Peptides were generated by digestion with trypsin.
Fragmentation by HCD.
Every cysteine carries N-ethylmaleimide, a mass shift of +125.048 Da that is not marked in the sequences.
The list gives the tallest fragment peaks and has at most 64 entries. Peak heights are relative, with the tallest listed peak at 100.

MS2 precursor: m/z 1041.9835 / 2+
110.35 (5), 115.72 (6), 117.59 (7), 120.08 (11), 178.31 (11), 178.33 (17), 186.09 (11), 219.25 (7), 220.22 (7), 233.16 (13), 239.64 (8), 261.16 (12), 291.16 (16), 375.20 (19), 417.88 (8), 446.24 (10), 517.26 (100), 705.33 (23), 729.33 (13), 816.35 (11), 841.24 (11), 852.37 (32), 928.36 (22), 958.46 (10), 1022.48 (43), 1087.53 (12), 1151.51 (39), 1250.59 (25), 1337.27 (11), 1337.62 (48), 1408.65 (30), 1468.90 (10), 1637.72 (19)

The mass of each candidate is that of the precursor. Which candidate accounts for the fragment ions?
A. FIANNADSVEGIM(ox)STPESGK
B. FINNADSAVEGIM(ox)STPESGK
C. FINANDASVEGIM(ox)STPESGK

Answer: C, FINANDASVEGIM(ox)STPESGK.

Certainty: 99%
Peak labels: 120.08 is imm F | 186.09 is internal NA | 233.16 is a2+ | 261.16 is b2+ | 291.16 is y3+ | 375.20 is b3+ | 446.24 is b4+ | 517.26 is y5+ | 705.33 is y7+ | 729.33 is b7-NH3+ | 816.35 is b8-NH3+ | 852.37 is y8+ | 1022.48 is y10+ | 1087.53 is y11-CH4SO+ | 1151.51 is y11+ | 1250.59 is y12+ | 1337.62 is y13+ | 1408.65 is y14+ | 1637.72 is y16+